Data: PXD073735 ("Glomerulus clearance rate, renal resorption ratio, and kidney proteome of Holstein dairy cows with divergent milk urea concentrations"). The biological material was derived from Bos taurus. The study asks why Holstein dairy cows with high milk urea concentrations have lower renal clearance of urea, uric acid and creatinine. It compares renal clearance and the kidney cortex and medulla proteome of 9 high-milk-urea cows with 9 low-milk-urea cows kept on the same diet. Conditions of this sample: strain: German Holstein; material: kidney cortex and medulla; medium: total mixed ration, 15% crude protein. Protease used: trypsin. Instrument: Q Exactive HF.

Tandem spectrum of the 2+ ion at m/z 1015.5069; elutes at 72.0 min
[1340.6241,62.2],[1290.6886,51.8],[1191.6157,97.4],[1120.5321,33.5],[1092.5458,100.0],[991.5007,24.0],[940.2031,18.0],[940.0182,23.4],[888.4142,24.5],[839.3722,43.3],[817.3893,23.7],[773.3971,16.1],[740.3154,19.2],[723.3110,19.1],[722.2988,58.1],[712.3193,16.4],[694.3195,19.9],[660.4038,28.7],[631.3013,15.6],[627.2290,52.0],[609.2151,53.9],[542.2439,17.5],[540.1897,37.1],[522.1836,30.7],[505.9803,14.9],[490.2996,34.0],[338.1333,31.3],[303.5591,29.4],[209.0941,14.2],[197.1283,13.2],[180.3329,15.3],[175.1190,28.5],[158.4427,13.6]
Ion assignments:
- y1, 175.1190
- y4, 490.2996
- y6, 660.4038
- y9, 991.5007
- y10, 1092.5458
- y11, 1191.6157
- y12, 1290.6886
- b2, 209.0941
- b3, 338.1333
- b5, 540.1897
- b6, 627.2290
- b7, 740.3154
- b8, 839.3722
- b5-H2O, 522.1836
- b6-H2O, 609.2151
- b7-H2O, 722.2988
- a7, 712.3193
Suggested sequence: (-17.03)-QPESDSLVVTSEDGITTIR
Certainty: good
Bonds covered: 11 of 18 | Source protein: Enoyl-CoA delta isomerase 2 (ECI2, A0AAA9TZC7) | Protein positions: 135-153 | Protein's organism: Bos taurus | Neutral mass: 2028.999 Da | Residues the ladder does not order: Q1-P2, S4-D5, S11-D13, G14-I15, T16-I18